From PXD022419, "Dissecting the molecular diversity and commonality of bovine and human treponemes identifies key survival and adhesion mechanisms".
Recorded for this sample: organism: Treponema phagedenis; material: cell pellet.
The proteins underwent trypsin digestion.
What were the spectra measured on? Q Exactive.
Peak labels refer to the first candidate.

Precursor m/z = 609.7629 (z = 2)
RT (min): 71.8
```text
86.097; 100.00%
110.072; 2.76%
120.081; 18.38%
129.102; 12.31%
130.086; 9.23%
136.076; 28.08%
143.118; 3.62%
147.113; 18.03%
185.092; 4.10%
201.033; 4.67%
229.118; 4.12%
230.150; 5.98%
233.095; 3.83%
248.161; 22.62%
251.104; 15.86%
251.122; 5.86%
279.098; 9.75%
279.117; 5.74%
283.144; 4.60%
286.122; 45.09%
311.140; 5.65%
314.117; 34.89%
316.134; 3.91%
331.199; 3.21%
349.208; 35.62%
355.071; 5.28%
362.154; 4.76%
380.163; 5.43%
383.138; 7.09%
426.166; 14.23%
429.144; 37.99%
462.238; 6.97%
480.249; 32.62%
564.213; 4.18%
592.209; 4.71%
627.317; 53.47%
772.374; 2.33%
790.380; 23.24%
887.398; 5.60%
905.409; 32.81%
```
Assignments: 86.097 [L/I immonium]; 120.081 [F immonium]; 129.102 [y1-18]; 130.086 [y1-17]; 136.076 [Y immonium]; 147.113 [y1]; 201.033 [b2]; 229.118 [internal-ID]; 230.150 [y2-18]; 233.095 [internal-MT]; 248.161 [y2]; 251.104 [internal-DY-28]; 251.122 [internal-FM-28]; 279.098 [internal-DY]; 279.117 [internal-FM]; 283.144 [internal-YF-28]; 286.122 [a3]; 311.140 [internal-YF]; 314.117 [b3]; 331.199 [y3-18]; 349.208 [y3]; 362.154 [internal-FMT-18]; 380.163 [internal-FMT]; 426.166 [internal-DYF]; 429.144 [b4]; 462.238 [y4-18]; 480.249 [y4]; 564.213 [a5]; 592.209 [b5]; 627.317 [y5]; 772.374 [y6-18]; 790.380 [y6]; 887.398 [y7-18]; 905.409 [y7]
Proposed sequence: C(pyrocam)GIDYFMTTK
Reliability: likely
Also possible: nothing close
Observed mass: 1217.511 Da